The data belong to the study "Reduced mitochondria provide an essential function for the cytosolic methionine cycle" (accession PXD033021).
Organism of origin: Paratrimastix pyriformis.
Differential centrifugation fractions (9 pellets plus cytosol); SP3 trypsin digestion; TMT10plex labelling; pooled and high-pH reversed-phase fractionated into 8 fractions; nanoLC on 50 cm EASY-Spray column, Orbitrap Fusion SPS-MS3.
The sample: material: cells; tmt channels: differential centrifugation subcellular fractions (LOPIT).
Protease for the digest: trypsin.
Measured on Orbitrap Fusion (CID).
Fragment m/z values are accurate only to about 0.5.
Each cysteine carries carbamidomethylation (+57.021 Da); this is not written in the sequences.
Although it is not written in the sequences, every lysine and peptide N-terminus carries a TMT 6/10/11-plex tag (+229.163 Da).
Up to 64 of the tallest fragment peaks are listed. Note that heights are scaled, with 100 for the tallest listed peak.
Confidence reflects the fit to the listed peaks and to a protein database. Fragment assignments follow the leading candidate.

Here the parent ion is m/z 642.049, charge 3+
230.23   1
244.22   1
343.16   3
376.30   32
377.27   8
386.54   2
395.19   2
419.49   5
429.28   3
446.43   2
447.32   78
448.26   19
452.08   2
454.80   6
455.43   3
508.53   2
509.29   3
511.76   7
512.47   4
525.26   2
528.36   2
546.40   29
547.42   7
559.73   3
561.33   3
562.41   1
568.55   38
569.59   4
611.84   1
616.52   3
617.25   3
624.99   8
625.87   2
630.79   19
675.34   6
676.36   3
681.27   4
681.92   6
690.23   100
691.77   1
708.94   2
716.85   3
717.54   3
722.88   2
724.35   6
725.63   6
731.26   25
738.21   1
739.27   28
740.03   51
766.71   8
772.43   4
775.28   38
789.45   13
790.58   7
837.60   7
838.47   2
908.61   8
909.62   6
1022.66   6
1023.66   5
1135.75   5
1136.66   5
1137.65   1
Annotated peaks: 376.30 (y1); 429.28 (y2-H2O); 447.32 (y2); 448.26 (y2 13C); 454.80 (b6++); 511.76 (b7++); 546.40 (y3); 547.42 (y3 13C); 561.33 (b3); 562.41 (b3 13C); 568.55 (b8++); 616.52 (b9-H2O++); 675.34 (y4); 676.36 (y4 13C); 690.23 (b10++); 708.94 (y11-H2O++); 724.35 (b4); 739.27 (b11++); 772.43 (y5-NH3); 775.28 (b12++); 789.45 (y5); 790.58 (y5 13C); 837.60 (b5); 838.47 (b5 13C); 908.61 (b6); 909.62 (b6 13C); 1022.66 (b7); 1023.66 (b7 13C); 1135.75 (b8)
Suggested sequence: FLAYLANLNEVAK
Estimated confidence: firm, 99%
Chemical formula: C85[13C]8H148N18[15N]2O23; Intensity explained: 71%; Cleavages seen: 10 of 12; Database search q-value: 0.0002; Organism: Paratrimastix pyriformis; Measured neutral mass: 1923.125 Da; Order not fixed by the main ion series: F1-A3